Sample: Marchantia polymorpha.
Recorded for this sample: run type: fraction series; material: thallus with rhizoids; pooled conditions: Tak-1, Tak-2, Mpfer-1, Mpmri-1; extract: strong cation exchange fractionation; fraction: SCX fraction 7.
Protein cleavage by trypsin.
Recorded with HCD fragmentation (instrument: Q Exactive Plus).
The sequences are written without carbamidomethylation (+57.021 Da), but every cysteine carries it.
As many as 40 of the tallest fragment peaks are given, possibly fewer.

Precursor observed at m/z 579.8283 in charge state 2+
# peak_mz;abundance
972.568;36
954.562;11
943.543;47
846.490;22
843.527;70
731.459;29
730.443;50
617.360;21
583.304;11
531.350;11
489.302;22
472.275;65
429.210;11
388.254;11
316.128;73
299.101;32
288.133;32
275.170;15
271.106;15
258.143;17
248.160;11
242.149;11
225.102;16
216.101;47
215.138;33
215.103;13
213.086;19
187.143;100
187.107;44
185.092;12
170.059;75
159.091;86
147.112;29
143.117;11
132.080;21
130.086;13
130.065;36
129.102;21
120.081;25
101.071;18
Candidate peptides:
- WEILQTLQK | 0.99
PTMs: none; Molecular formula: C54H87N13O15; Error: -2.1 ppm; Explained intensity: 49%; Bonds covered: 8 of 8; Measured neutral mass: 1157.642 Da; Order not fixed by the main ion series: none
Fragment assignments: 147.112: y(1), 275.170: y(2), 388.254: y(3), 489.302: y(4), 617.360: y(5), 730.443: y(6), 843.527: y(7), 972.568: y(8), 316.128: b(2), 429.210: b(3), 129.102: y(1)-H2O, 130.086: y(1)-NH3, 258.143: y(2)-NH3, 472.275: y(4)-NH3, 954.562: y(8)-H2O, 288.133: a(2), 242.149: internal LQ, 101.071: imm Q, 159.091: imm W
Probable co-eluting peptide: TLPDSLGLLTK [z=2] - 215.138: b(2), 248.160: y(2), 531.350: y(5), 731.459: y(7), 846.490: y(8), 943.543: y(9)